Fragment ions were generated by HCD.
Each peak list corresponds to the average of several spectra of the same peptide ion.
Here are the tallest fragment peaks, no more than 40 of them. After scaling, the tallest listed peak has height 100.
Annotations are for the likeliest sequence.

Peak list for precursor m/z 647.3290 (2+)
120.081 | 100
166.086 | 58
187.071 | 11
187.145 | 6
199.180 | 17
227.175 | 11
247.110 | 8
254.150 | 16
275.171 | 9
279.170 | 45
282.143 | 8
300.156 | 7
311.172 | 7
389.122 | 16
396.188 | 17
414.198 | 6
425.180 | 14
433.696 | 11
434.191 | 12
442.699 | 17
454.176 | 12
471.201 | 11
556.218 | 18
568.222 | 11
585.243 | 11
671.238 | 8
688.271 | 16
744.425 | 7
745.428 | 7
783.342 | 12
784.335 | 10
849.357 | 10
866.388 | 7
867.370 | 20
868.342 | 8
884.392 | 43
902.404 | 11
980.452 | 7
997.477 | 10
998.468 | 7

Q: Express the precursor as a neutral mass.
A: Using (m/z − 1.00728) × 2, the mass is 1292.643 Da.

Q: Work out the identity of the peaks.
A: y1 +F (166.086), y2 +L (279.170), b2 +EG (187.071), b3 +I (300.156), b4 +N (414.198), b6 +C[Carbamidomethyl]N (688.271), b8 +LT (902.404), b3-H2O (282.143), b4-H2O (396.188), b5-H2O (556.218), b7-H2O (783.342), b7-NH3 (784.335), b8-H2O (884.392), b9-H2O (997.477), b9-NH3 (998.468), internal LL-CO (199.180), internal LL (227.175), internal NC[Carbamidomethyl]N (389.122), immonium F (120.081)

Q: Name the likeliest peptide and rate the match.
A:
1. EGINC[Carbamidomethyl]NLTLLF [99%]